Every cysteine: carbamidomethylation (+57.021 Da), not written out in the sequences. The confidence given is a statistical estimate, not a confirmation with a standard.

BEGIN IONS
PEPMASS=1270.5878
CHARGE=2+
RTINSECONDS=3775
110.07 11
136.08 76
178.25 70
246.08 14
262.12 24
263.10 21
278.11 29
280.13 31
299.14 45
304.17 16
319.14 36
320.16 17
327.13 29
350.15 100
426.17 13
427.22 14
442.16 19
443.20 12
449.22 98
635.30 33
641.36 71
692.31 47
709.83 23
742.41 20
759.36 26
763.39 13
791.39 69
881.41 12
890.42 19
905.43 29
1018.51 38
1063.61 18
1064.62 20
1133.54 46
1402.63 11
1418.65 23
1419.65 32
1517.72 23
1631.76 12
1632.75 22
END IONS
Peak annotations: 350.15 = b3; 449.22 = b4; 136.08 = imm(Y); 791.39 = b7; 692.31 = b6; 1133.54 = b10; 299.14 = internal-YY-CO; 1018.51 = b9; 319.14 = internal-NFG; 635.30 = b5; 1419.65 = b13 M+1; 280.13 = y2; 905.43 = b8; 327.13 = internal-YY; 278.11 = internal-YN; 759.36 = b14^2+; 262.12 = y2-H2O; 1418.65 = b13; 1517.72 = b14; 709.83 = b13^2+; 1632.75 = b15 M+1; 263.10 = y2-NH3; 320.16 = internal-GVY; 304.17 = internal-FGV; 763.39 = a7; 426.17 = y3-NH3; 443.20 = y3; 1631.76 = b15; 881.41 = b16-NH3^2+; 110.07 = imm(H)
Peptide call: [Delta:H(2)C(2)]-DAHVWGVNLDGNNVNFGVYYNF
Chance of being right: 90%
Mods: an acetaldehyde adduct on the N-terminus
Precursor mass error: +2.1 ppm
Explained intensity: 78%
Backbone bonds with an ion: 13 of 21
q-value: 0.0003
Order taken from the database: D1-H3, G11-N13, F16-Y19, N21-F22

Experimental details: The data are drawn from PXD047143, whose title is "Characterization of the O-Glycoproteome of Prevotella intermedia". The sample analysed here came from Prevotella intermedia ATCC 25611 = DSM 20706. Sample details: strain: ATCC 25611. Proteolytic enzyme: trypsin. Data acquired on Orbitrap Fusion Lumos.